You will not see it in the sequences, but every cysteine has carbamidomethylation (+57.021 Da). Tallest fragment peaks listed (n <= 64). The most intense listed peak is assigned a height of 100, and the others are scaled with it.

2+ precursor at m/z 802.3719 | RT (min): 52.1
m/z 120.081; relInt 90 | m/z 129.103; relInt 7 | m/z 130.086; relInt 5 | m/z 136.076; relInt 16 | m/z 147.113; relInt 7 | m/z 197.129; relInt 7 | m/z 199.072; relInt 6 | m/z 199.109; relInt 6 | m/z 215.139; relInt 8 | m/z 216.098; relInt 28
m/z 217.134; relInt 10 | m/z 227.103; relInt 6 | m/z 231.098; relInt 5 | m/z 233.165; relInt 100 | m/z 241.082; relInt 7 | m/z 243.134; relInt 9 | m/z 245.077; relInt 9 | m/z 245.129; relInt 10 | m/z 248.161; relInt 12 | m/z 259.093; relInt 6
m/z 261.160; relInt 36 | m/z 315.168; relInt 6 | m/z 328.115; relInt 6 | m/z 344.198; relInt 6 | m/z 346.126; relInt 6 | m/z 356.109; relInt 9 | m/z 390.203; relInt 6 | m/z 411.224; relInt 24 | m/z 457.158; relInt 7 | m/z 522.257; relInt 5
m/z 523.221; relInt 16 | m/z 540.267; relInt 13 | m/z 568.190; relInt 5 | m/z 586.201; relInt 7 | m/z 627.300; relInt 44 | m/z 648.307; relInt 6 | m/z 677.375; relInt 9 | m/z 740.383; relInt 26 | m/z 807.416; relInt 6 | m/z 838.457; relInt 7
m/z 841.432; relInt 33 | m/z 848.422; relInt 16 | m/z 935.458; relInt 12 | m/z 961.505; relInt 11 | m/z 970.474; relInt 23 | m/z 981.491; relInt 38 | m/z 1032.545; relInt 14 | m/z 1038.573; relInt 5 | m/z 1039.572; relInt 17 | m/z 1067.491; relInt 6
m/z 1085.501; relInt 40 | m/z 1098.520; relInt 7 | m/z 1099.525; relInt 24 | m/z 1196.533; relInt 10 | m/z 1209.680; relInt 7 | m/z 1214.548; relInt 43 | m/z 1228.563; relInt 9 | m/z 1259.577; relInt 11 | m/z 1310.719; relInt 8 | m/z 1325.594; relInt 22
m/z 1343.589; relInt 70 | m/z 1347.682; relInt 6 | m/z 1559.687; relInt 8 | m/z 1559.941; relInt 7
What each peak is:
120.081  imm(F)
129.103  y1-H2O
130.086  y1-NH3
136.076  imm(Y)
147.113  y1
197.129  int(TL-H2O)
215.139  int(TL)
231.098  int(ET)
233.165  a2
241.082  int(EE-H2O)
243.134  int(LE)
245.077  int(ED)
248.161  y2
259.093  int(EE)
261.160  b2
328.115  int(DET-H2O)
346.126  int(DET)
390.203  b3
411.224  y3
522.257  y4-H2O
540.267  y4
627.300  y5
740.383  y6
841.432  y7
970.474  y8
1067.491  y9-H2O
1085.501  y9
1196.533  y10-H2O
1214.548  y10
1343.589  y11
Interpretation: FLEEDETLSEYTK [very high, 99%]
Matched intensity: 65%; Neutral mass: 1602.729 Da

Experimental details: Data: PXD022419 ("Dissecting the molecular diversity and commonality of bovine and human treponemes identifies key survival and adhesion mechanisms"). Sample conditions: organism: Treponema phagedenis; material: cell pellet. The digesting enzyme was trypsin. Instrument: Q Exactive.